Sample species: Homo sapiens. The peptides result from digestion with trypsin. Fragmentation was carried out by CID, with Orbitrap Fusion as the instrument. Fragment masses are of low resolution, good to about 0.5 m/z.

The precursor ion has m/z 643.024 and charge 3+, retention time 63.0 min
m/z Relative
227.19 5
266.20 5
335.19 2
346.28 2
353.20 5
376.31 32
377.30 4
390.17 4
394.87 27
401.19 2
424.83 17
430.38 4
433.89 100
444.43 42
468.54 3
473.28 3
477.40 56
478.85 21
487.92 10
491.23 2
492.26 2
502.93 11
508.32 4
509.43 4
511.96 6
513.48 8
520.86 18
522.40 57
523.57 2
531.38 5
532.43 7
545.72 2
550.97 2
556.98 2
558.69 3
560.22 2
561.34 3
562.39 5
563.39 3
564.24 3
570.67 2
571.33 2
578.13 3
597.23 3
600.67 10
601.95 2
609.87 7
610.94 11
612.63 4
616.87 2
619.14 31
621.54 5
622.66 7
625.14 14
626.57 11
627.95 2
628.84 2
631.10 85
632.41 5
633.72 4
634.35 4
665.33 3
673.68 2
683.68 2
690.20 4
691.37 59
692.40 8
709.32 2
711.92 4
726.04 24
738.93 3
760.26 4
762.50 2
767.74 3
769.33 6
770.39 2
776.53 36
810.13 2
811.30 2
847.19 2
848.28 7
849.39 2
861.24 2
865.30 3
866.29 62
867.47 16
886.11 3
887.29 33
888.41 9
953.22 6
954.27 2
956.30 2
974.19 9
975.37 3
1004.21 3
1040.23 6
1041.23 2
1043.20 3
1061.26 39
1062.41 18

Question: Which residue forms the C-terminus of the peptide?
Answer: K, lysine.

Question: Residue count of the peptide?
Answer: Peptide length = 14 residues.

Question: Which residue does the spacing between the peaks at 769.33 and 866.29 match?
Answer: The observed gap, 96.96, agrees with the residue mass of proline (P), 97.05.

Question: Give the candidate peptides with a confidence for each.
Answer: [TMT6plex]-VYAGAPVSSPEYTK[TMT6plex]
Conf.: firm, 99%

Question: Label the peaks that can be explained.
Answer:
* 433.89 = y5^2
* 866.29 = y5
* 691.37 = b5
* 522.40 = b9-18^2
* 477.40 = y2 or y6^2
* 444.43 = b7^2
* 1061.26 = b9
* 776.53 = b13^2
* 887.29 = b7
* 376.31 = y1
* 619.14 = y9^2
* 394.87 = b6^2
* 726.04 = b12^2
* 478.85 = b8-18^2
* 520.86 = y7^2
* 1062.41 = b9 iso1
* 867.47 = y5 iso1
* 487.92 = b8^2
* 888.41 = b7 iso1
* 692.40 = b5 iso1
* 769.33 = y4
* 377.30 = y1 iso1